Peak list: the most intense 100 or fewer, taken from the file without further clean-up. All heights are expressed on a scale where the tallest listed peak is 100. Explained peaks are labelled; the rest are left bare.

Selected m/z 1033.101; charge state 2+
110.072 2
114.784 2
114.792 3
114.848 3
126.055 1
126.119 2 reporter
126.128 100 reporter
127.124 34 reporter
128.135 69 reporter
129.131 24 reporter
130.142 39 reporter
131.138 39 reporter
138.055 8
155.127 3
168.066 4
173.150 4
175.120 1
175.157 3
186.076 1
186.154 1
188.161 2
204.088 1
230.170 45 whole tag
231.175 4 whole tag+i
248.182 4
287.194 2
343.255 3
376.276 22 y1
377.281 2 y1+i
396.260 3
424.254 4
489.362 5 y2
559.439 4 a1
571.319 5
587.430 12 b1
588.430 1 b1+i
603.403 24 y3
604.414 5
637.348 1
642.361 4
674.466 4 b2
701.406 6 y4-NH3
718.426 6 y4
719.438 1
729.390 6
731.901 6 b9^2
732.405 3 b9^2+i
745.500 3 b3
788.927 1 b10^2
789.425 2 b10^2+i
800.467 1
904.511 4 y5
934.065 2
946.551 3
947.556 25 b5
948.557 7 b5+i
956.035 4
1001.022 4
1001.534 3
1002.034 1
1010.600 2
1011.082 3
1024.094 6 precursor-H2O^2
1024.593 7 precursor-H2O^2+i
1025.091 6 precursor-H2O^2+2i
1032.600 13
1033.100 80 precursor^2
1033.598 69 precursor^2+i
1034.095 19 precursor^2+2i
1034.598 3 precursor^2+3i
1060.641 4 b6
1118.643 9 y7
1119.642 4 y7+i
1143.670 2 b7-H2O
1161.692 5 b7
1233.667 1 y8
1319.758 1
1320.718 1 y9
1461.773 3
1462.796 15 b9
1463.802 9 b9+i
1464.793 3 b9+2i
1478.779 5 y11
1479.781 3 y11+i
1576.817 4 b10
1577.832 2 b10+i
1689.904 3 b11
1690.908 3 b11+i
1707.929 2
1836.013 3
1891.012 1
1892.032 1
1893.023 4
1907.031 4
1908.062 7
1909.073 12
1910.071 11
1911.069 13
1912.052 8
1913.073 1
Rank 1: [TMT6plex]-K[TMT6plex]SASDLTWDNLK[TMT6plex], confident, 99%
Mods: a TMT 6/10/11-plex tag on the N-terminus, a TMT 6/10/11-plex tag on K1 and a TMT 6/10/11-plex tag on K12
Calculated monoisotopic mass: 2064.1824 Da
Explained intensity: 81%
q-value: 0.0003
Protein: Serotransferrin (TF, P02787)
Organism: Homo sapiens

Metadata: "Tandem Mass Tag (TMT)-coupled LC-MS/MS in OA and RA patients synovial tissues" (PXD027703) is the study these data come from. The sample derives from Homo sapiens. The sample: run type: fraction series; material: synovial tissue; mixed groups: rheumatoid arthritis pools and osteoarthritis pools; extract: high pH reversed-phase peptide fraction. Protease used: trypsin. The instrument in this experiment was Q Exactive; ions were fragmented by HCD.